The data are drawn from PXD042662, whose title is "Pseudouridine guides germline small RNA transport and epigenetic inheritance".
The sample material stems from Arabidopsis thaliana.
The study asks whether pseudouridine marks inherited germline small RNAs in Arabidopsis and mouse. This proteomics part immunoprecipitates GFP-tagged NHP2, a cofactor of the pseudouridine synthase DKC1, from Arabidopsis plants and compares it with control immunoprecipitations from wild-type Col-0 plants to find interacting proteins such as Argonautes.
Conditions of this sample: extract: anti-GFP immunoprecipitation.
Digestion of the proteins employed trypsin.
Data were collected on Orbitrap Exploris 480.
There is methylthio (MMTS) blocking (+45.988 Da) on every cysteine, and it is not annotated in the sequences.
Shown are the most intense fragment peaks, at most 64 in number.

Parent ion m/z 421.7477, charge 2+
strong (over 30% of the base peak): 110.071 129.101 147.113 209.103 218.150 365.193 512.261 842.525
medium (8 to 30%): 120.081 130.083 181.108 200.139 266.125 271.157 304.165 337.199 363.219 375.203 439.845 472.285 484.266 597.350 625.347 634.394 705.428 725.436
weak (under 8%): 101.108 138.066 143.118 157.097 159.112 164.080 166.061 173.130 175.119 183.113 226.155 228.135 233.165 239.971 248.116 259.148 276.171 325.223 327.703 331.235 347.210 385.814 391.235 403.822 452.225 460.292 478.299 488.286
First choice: HAGVFIAK [99%]
Modifications: none
Elemental formula: C40H63N11O9
Monoisotopic mass: 841.4810 Da
Precursor mass error: -0.2 ppm
Explained intensity: 75%
Cleavages seen: 7 of 7
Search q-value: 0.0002
Observed mass: 841.481 Da
Order not fixed by the main ion series: none
Fragment assignments:
imm. K: 101.108
imm. H: 110.071
imm. F: 120.081
y1-18: 129.101
y1: 147.113
int GV: 157.097
a2: 181.108
y2-18: 200.139
b2: 209.103
y2: 218.150
int AGV: 228.135
b3-18: 248.116
b3: 266.125
int GVF: 304.165
y3: 331.235
a4: 337.199
b4: 365.193
int AGVF: 375.203
y4-18: 460.292
y4: 478.299
a5: 484.266
b5: 512.261
a6: 597.350
b6: 625.347
y6: 634.394
y7: 705.428